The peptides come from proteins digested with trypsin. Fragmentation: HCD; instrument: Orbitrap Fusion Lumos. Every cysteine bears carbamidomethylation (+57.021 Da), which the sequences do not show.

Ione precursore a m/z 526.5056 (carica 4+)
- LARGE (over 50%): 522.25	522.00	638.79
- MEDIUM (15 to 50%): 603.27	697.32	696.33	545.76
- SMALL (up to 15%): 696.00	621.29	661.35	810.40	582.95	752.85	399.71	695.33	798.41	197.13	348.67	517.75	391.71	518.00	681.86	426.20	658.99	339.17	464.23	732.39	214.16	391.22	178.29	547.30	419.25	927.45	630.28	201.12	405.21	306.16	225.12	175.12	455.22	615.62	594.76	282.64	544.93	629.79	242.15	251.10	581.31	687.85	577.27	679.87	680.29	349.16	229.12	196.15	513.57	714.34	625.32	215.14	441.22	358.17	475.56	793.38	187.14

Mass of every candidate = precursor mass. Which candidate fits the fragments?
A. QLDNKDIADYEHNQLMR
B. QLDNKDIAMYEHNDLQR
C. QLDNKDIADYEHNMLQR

A fits best. Matched b and y ions stand at 21 for A, 12 for B and 19 for C.

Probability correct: 0.99
Peak annotations:
mz,ion
175.12,y1
201.12,internal LD-CO
214.16,a2
225.12,b2-NH3
229.12,internal LD
242.15,b2
306.16,y2
339.17,b3-H2O
348.67,b6-H2O²⁺
349.16,b6-NH3²⁺
358.17,internal DNK
399.71,y6²⁺
405.21,b7-H2O²⁺
419.25,y3
426.20,y10³⁺
441.22,b8-NH3²⁺
455.22,y7-H2O²⁺
464.23,y7²⁺
522.00,prec-H2O⁴⁺
522.25,prec-NH3⁴⁺
544.93,y13³⁺
545.76,y8²⁺
547.30,y4
581.31,b5-H2O
582.95,y14³⁺
594.76,y9-NH3²⁺
603.27,y9²⁺
621.29,y15³⁺
629.79,y10-H2O²⁺
630.28,y10-NH3²⁺
638.79,y10²⁺
658.99,y16³⁺
661.35,y5
695.33,y11²⁺
696.33,b6-H2O
697.32,b6-NH3
714.34,b6
752.85,y12²⁺
798.41,y6
810.40,b7-NH3
927.45,y7